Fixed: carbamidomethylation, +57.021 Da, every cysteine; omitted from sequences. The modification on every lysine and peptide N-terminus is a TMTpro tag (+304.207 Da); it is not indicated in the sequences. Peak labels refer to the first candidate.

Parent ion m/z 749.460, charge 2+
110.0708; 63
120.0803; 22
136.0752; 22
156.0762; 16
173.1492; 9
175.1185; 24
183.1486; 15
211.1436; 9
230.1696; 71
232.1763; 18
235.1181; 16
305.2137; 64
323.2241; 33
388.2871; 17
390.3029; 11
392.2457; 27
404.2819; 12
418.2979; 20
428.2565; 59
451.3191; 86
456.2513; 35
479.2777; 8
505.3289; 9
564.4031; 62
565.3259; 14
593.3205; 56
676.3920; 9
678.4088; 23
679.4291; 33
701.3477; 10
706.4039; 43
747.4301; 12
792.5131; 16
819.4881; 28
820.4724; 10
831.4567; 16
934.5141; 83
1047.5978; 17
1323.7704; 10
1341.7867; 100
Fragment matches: y1+ 451.3191 | y2+ 564.4031 | y3+ 679.4291 | y4+ 792.5131 | b1+ 392.2457 | b2+ 479.2777 | b3+ 593.3205 | b4+ 706.4039 | b5+ 819.4881 | b6+ 934.5141 | b7+ 1047.5978 | a3+ 565.3259 | a4+ 678.4088 | intact tag 305.2137
Proposed peptide: SSNLLDLK (very high)
Modifications: only the fixed ones
Theoretical neutral mass: 1496.9059 Da
Share of listed intensity explained: 46%
Backbone bonds with an ion: 7 of 7
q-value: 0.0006
Precursor neutral mass: 1496.905 Da

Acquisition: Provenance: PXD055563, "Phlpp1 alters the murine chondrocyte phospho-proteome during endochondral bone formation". Organism of origin: Mus musculus. Recorded for this sample: material: chondrocytes; extract: total protein (unenriched); fraction: 11. The enzyme used for digestion was trypsin. Instrument: Orbitrap Fusion Lumos.